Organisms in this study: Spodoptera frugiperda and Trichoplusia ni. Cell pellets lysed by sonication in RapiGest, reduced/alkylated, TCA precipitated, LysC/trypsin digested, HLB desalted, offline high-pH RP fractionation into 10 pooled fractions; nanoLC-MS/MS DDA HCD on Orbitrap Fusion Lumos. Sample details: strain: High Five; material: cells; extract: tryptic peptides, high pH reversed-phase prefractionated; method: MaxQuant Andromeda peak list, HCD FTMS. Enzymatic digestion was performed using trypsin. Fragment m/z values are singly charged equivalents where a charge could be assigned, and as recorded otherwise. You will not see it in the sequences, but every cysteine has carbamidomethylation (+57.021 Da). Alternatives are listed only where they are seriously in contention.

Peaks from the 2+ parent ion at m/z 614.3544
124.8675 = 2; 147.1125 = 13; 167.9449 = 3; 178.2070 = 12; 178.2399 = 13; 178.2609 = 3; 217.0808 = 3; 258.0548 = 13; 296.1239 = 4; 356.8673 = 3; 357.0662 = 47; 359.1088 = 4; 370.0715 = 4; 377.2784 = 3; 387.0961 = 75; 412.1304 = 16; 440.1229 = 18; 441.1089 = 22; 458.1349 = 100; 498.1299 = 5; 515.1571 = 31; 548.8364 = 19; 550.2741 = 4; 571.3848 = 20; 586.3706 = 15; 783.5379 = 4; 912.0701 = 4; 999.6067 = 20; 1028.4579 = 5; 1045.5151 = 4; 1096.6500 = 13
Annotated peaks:
147.1125,y1 +K
571.3848,y5
783.5379,y7 +LV
999.6067,y9 +SE
1096.6500,y10 +P
548.8364,y10^2
Rank 1: MPSELVPTLIK
P(correct): 99%
Chemical formula: C56H98N12O16S
Explained intensity: 18%
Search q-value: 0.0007
Observed mass: 1226.694 Da